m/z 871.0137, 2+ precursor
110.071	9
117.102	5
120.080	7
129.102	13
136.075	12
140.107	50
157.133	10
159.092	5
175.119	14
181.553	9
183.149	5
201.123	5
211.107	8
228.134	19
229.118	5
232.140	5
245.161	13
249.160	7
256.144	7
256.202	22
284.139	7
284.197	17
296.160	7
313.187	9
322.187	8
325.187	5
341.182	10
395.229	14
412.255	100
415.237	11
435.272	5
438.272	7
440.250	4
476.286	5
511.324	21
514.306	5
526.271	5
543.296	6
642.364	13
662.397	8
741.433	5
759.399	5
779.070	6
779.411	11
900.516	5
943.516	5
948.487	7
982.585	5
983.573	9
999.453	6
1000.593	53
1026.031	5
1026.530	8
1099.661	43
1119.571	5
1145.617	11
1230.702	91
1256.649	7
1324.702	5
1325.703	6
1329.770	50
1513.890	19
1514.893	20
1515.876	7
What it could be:
1) VQK(+56.03)VMVQPINLIFR	90%
Formula: C81H137N21O19S | Share of listed intensity explained: 66% | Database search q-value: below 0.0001 | Organism: Homo sapiens | Measured neutral mass: 1740.013 Da | Residues whose order the peaks leave open: V1-Q2, Q7-I9, N10-L11
Fragment matches:
110.071	9 [n/a]
117.102	5 [n/a]
120.080	7 [imm(F)]
129.102	13 [n/a]
136.075	12 [n/a]
140.107	50 [n/a]
157.133	10 [n/a]
159.092	5 [n/a]
175.119	14 [y1]
181.553	9 [n/a]
183.149	5 [n/a]
201.123	5 [n/a]
211.107	8 [b2-NH3]
228.134	19 [b2]
229.118	5 [n/a]
232.140	5 [n/a]
245.161	13 [n/a]
249.160	7 [n/a]
256.144	7 [n/a]
256.202	22 [int K(+56.03)V-CO]
284.139	7 [n/a]
284.197	17 [int K(+56.03)V]
296.160	7 [n/a]
313.187	9 [int QK(+56.03)]
322.187	8 [y2]
325.187	5 [int VQP]
341.182	10 [n/a]
395.229	14 [b3-NH3]
412.255	100 [b3]
415.237	11 [int K(+56.03)VM]
435.272	5 [y3]
438.272	7 [int VQPI]
440.250	4 [n/a]
476.286	5 [n/a]
511.324	21 [b4]
514.306	5 [int K(+56.03)VMV]
526.271	5 [n/a]
543.296	6 [int QK(+56.03)VM]
642.364	13 [b5]
662.397	8 [y5]
741.433	5 [b6]
759.399	5 [n/a]
779.070	6 [n/a]
779.411	11 [n/a]
900.516	5 [n/a]
943.516	5 [n/a]
948.487	7 [n/a]
982.585	5 [n/a]
983.573	9 [y8-NH3]
999.453	6 [n/a]
1000.593	53 [y8]
1026.031	5 [n/a]
1026.530	8 [n/a]
1099.661	43 [y9]
1119.571	5 [n/a]
1145.617	11 [n/a]
1230.702	91 [y10]
1256.649	7 [n/a]
1324.702	5 [n/a]
1325.703	6 [n/a]
1329.770	50 [y11]
1513.890	19 [y12]
1514.893	20 [y12 M+1]
1515.876	7 [n/a]

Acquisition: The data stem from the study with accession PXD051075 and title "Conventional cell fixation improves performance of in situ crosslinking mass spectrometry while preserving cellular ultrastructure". Species listed for the study: Escherichia coli and Homo sapiens. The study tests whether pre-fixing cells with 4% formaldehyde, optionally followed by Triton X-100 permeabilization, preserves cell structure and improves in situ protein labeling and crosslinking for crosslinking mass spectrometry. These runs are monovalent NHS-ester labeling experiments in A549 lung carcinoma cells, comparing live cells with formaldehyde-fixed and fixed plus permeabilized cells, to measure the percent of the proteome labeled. Sample details: strain: A549; material: cells; treatment: no fixation; dose: 1 mM labeling reagent; time: 30 min labeling; medium: Ham's F-12K with 10% FBS. Digestion of the proteins employed trypsin. Spectra from Orbitrap Eclipse, fragmentation method HCD.